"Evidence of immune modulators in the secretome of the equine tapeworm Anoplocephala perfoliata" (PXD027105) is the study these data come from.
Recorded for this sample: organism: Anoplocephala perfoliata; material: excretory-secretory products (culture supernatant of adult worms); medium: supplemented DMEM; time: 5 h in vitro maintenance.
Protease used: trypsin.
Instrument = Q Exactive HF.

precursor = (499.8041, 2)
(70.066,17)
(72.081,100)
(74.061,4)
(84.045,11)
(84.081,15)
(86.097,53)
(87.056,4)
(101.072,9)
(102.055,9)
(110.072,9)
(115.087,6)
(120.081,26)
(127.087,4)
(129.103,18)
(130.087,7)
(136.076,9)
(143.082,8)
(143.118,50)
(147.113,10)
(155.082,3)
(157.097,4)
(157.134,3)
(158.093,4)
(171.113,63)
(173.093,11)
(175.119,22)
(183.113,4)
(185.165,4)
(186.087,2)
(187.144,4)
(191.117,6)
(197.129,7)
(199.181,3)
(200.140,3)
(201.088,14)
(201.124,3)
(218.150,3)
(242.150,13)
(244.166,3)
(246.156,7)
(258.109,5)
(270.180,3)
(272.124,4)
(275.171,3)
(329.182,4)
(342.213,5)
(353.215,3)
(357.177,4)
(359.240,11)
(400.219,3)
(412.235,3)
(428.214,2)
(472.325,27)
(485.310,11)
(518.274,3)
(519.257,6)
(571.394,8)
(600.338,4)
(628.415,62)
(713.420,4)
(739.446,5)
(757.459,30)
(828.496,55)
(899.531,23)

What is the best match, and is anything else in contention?
VAAEGVILAR - 99%

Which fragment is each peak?
175.119 is y1+; 246.156 is y2+; 359.240 is y3+; 472.325 is y4+; 571.394 is y5+; 628.415 is y6+; 757.459 is y7+; 828.496 is y8+; 899.531 is y9+; 171.113 is b2+; 242.150 is b3+; 428.214 is b5+; 158.093 is y1-NH3+; 342.213 is y3-NH3+; 739.446 is y7-H2O+; 143.118 is a2+; 400.219 is a5+; 115.087 is internal-AA-CO; 129.103 is internal-GV-CO; 143.082 is internal-AA; 157.097 is internal-GV; 173.093 is internal-AE-CO; 201.088 is internal-AE; 258.109 is internal-AEG; 270.180 is internal-GVI; 272.124 is internal-AAE; 357.177 is internal-AEGV; 72.081 is V immonium; 84.045 is E-H2O immonium; 86.097 is L/I immonium; 102.055 is E immonium

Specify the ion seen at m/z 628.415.
At m/z 628.415 the ion is y6+, which denotes the last 6 residues (GVILAR), charge 1+.

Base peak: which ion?
Assignment for m/z 72.081: V immonium, i.e. the immonium ion of valine.

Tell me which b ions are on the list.
b2, b3 and b5.

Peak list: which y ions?
y1, y2, y3, y4, y5, y6, y7, y8 and y9.